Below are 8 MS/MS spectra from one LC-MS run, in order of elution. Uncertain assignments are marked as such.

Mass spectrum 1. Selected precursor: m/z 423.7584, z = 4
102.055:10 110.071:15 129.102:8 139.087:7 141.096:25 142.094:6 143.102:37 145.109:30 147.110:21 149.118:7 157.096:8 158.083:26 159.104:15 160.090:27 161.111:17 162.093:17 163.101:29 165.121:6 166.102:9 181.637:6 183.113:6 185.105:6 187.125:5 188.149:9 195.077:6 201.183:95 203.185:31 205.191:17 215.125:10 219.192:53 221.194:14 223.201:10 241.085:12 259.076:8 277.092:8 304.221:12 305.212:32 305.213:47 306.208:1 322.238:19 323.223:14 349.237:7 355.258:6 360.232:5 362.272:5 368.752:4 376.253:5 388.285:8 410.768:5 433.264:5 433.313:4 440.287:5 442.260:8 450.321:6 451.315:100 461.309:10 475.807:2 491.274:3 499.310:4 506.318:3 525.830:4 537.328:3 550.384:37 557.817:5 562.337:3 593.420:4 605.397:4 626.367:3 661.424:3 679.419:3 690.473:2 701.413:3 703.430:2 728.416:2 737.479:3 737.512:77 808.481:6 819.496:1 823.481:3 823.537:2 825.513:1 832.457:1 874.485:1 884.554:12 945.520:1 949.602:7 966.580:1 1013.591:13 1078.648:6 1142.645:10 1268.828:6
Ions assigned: no ion series assigned
Peptide: unknown

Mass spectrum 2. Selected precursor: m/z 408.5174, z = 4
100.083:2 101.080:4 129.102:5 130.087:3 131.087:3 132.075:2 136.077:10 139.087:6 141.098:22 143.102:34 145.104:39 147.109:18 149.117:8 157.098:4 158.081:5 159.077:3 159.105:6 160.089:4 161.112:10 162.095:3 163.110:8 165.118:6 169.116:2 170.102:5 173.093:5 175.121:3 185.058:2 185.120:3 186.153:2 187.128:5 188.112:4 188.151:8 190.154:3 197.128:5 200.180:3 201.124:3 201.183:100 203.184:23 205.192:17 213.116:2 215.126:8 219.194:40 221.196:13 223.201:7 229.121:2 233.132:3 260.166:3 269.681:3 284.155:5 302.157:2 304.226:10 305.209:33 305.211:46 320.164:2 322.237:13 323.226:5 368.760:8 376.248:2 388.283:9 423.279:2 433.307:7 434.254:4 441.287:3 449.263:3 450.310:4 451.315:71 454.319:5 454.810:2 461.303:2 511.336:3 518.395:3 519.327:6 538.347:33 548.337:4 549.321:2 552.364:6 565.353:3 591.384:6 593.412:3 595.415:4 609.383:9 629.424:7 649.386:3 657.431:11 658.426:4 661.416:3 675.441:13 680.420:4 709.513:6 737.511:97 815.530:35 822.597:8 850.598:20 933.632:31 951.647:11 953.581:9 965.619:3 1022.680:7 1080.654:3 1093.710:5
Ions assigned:
| m/z | ion |
|---|---|
| 737.511 | b1 |
| 451.315 | y1 |
| 305.211 | tag ion |
| 538.347 | y2 |
| 933.632 | b3-18 |
| 850.598 | b2 |
| 951.647 | b3 |
| 609.383 | y3 |
| 822.597 | a2 |
| 1022.680 | b4 |
| 433.307 | y1-18 |
| 709.513 | a1 |
| 591.384 | y3-18 |
| 1093.710 | b5 |
| 680.420 | y4 |
| 269.681 | y2(2+) |
Peptide: [iTRAQ8plex]-K[iTRAQ8plex]ITAASK[iTRAQ8plex]
Confidence: very likely
PTMs: an iTRAQ 8-plex tag on the N-terminus, an iTRAQ 8-plex tag on K1 and an iTRAQ 8-plex tag on K7

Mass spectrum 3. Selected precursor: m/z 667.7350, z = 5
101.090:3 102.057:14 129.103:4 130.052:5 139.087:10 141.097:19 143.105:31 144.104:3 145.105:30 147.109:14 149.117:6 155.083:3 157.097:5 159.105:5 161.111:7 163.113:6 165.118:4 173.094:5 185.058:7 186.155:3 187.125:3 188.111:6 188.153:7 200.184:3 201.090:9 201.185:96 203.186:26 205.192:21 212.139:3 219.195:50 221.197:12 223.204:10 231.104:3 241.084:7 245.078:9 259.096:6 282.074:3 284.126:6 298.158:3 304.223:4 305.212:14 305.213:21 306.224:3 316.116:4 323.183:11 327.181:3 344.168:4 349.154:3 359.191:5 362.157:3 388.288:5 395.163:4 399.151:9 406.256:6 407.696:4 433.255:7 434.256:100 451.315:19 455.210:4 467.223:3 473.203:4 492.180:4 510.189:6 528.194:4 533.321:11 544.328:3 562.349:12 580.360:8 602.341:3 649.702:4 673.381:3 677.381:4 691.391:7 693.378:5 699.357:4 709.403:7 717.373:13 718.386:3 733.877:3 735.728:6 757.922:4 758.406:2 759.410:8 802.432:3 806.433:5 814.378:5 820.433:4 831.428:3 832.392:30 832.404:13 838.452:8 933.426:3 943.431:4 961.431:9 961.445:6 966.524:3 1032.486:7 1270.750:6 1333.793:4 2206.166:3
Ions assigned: no ion series assigned
Peptide: not identified

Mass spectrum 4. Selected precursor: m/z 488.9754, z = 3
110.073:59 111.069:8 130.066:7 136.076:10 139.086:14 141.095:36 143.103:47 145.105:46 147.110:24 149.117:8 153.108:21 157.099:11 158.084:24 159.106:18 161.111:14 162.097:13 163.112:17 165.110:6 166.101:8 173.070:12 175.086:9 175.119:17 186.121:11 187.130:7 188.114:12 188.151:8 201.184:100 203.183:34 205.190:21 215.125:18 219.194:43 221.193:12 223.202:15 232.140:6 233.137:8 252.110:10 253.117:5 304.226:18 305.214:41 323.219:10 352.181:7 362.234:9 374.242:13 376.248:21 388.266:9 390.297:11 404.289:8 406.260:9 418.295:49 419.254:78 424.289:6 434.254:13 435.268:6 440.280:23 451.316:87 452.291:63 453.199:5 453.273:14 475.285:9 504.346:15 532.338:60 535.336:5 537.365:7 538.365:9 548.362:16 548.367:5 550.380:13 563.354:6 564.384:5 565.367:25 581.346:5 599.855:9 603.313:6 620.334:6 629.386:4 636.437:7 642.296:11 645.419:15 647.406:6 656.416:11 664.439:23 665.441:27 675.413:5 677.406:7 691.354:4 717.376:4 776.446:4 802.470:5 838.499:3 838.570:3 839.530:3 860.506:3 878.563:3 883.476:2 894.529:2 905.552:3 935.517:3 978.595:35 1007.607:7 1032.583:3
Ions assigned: no ion series assigned
Peptide: no reliable match

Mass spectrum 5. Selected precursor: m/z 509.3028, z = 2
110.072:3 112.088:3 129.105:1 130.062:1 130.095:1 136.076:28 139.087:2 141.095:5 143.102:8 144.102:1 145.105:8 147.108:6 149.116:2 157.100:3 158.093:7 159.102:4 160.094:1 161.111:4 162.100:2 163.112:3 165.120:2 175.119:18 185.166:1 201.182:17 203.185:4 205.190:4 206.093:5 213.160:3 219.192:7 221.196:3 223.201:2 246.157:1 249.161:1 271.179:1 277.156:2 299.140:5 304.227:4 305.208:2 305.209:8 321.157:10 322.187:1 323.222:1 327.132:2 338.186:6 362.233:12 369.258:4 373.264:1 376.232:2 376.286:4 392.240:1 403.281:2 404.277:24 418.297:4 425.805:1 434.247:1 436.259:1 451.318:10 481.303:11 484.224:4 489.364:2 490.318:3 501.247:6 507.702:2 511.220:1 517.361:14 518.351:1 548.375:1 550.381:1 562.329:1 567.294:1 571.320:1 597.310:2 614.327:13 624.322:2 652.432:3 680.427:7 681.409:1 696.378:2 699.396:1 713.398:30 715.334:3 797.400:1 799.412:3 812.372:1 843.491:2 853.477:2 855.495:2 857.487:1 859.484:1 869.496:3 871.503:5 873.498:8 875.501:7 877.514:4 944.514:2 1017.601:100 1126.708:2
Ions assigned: no ion series assigned
Peptide: unknown

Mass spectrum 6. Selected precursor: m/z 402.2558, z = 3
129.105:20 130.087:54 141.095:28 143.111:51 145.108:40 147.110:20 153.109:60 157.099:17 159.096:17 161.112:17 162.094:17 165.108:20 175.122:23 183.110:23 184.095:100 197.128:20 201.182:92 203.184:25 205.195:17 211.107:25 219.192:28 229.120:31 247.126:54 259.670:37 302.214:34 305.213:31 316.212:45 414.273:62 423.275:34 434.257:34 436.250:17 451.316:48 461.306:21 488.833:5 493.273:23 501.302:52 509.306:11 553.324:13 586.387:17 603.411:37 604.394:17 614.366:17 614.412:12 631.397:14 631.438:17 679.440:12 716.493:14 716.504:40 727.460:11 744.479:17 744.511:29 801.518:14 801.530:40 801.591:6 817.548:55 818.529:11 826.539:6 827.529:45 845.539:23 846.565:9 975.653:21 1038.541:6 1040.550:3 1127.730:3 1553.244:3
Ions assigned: no ion series assigned
Peptide: no reliable match

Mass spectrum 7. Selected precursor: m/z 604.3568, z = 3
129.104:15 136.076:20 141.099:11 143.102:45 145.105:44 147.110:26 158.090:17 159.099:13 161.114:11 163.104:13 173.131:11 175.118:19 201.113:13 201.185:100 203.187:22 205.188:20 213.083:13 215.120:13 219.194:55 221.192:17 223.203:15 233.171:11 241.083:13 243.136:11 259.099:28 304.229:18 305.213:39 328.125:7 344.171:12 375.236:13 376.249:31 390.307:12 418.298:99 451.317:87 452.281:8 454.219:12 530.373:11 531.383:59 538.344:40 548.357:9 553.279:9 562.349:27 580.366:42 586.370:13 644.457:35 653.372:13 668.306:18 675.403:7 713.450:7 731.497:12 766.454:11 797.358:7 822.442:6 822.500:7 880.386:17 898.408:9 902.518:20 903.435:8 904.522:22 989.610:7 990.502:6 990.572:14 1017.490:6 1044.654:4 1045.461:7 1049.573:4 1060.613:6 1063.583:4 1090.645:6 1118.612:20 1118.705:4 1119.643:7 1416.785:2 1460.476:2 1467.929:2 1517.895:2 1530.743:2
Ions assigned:
| m/z | ion |
|---|---|
| 418.298 | b1 |
| 451.317 | y1 |
| 531.383 | b2 |
| 580.366 | y2 |
| 305.213 | tag ion |
| 644.457 | b3 |
| 562.349 | y2-18 |
| 1118.612 | b7 |
| 390.307 | a1 |
| 731.497 | b4 |
| 822.500 | y4 |
Peptide: [iTRAQ8plex]-LLLSEEEIEK[iTRAQ8plex]
Confidence: very likely
PTMs: an iTRAQ 8-plex tag on the N-terminus and an iTRAQ 8-plex tag on K10

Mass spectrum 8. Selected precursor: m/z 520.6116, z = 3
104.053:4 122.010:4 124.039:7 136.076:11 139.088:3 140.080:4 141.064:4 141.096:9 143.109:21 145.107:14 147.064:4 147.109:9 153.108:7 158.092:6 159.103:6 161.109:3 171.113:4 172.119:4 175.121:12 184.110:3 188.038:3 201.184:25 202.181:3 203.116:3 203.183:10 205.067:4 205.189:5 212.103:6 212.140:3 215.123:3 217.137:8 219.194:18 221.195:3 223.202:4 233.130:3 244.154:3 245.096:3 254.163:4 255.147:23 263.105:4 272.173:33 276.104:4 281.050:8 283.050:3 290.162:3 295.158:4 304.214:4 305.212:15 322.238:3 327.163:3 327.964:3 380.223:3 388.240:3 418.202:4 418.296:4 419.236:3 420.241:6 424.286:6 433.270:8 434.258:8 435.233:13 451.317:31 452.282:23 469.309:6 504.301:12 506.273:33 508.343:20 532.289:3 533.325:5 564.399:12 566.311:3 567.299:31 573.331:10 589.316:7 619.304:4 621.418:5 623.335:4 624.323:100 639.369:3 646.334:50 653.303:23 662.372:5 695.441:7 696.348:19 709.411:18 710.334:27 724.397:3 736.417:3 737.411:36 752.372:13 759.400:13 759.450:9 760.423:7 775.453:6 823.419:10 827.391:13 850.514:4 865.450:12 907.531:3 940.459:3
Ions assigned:
| m/z | ion |
|---|---|
| 624.323 | b3 |
| 646.334 | y6-64 |
| 737.411 | b4 |
| 272.173 | y2 |
| 506.273 | y4 |
| 567.299 | b2 |
| 710.334 | y6 |
| 452.282 | b1 |
| 653.303 | y5 |
| 255.147 | y2-17 |
| 305.212 | tag ion |
| 435.233 | y3 |
| 175.121 | y1 |
| 136.076 | immonium Y |
| 823.419 | y7 |
| 424.286 | a1 |
| 158.092 | y1-17 |
| 254.163 | y2-18 |
| 276.104 | int GM[Oxidation]A |
| 850.514 | b5 |
| 418.202 | y3-17 |
| 295.158 | y5-64(2+) |
| 104.053 | immonium M |
| 907.531 | b6 |
| 327.163 | y5(2+) |
Peptide: [iTRAQ8plex]-FDGILGM[Oxidation]AYPR
Confidence: near certain
PTMs: an iTRAQ 8-plex tag on the N-terminus and oxidation on M7

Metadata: The biological material was derived from Homo sapiens. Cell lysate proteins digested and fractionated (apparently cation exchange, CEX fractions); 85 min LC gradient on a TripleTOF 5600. Conditions of this sample: strain: Calu-3; material: cells. Protease for the digest: trypsin. Mass spectrometer used: TripleTOF 5600.